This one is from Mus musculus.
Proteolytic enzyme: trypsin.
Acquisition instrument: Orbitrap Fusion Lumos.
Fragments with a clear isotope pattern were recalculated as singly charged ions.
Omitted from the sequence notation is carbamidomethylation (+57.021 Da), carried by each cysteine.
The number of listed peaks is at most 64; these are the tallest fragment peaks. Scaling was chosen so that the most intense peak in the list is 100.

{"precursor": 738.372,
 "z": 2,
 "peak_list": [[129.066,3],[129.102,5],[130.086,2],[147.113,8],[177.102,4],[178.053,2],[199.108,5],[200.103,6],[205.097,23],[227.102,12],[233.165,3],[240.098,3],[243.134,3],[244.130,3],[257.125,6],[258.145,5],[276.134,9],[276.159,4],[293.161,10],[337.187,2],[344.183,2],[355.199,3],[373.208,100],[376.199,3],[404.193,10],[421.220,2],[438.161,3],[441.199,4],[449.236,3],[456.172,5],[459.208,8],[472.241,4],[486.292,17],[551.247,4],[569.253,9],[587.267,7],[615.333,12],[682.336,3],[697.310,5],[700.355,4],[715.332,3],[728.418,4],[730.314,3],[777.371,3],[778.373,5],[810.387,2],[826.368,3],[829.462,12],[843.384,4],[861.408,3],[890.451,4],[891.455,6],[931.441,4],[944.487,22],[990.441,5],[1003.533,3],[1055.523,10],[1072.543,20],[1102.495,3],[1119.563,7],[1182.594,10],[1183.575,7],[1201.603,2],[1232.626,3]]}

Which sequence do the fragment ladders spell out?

Precursor (2+) at m/z 738.372: neutral mass 1474.729 Da.

In the y series, reading runs from the C-terminus and begins at water plus a proton (19.018):
y1 147.113: +128.095 = K
y2 276.159: +129.046 = E
y3 373.208: +97.049 = P
y4 486.292: +113.084 = L/I
y5 615.333: +129.041 = E
y6 728.418: +113.085 = L/I
y7 829.462: +101.044 = T
y8 944.487: +115.025 = D
y9 1072.543: +128.056 = Q
Step from the final y ion to the whole peptide (MH+): 403.19 = an open gap

b series, read from the N-terminus, beginning at a proton (1.007):
b2 205.097: +204.090 = a gap consistent with F + G
b3 276.134: +71.037 = A
b4 404.193: +128.059 = Q
b? 861.408: +457.215 = an open gap
b? 990.441: +129.033 = E

Reading, N- to C-terminus: [204.090 Da]AQQDTLELPEK (unresolved stretches are given as masses). L = Leu or Ile.

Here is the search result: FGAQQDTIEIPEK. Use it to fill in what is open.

FG weighs 204.090, for the gap of 204.090.
Whole peptide: calculated 1474.730 Da, measured 1474.729.

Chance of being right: 0.99
Annotated peaks: y3 at 373.21; b2 at 205.10; y8 at 944.49; y9 at 1072.54; y4 at 486.29; int. PE at 227.10; y7 at 829.46; y5 at 615.33; b4 at 404.19; y9-NH3 at 1055.52; b3 at 276.13; y1 at 147.11; int. DTIE at 459.21; int. AQ at 200.10; int. QQ at 257.13; y2-H2O at 258.15; b9 at 990.44; y1-H2O at 129.10; int. PE-CO at 199.11; y6 at 728.42; y2 at 276.16; a2 at 177.10; int. GA at 129.07; b7-H2O at 730.31; y3-H2O at 355.20; int. IE at 243.13; a4 at 376.20; b8 at 861.41; y1-NH3 at 130.09; int. TIE at 344.18